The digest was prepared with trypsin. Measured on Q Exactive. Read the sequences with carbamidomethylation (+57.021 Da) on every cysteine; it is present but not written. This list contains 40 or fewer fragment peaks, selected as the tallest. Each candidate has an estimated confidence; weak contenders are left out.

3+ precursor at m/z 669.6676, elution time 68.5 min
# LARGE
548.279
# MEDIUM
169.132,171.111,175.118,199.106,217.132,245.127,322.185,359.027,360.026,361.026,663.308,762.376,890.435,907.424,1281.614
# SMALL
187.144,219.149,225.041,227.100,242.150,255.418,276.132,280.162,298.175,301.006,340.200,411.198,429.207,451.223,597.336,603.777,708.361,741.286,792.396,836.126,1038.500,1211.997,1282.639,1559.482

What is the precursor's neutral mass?
Neutral mass: 2005.981 Da; formula: (m/z − 1.00728) × 3.

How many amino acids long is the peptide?
A total of 17 residues.

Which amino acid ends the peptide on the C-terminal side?
Arginine (R).

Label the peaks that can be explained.
y1 +R 175.12, y2 +F 322.19, y3 +E 451.22, y4 +P 548.28, y5 +D 663.31, y6 +V 762.38, y7 +Q 890.44, y10 +PFF 1281.61, b2 +TP 199.11, b3 +V 298.18, b6 +GNK 597.34, b3-H2O 280.16, b7-H2O 708.36, a2 171.11, internal-PF-CO 217.13, internal-EP 227.10, internal-PF 245.13, internal-FQ 276.13, internal-GNKE 429.21

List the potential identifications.
TPVGNKEPFFQVDPEFR, probability 0.99

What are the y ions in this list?
y1, y2, y3, y4, y5, y6, y7 and y10.

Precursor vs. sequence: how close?
-4.4 ppm, based on a calculated m/z of 669.6705.

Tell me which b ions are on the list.
b2, b3 and b6.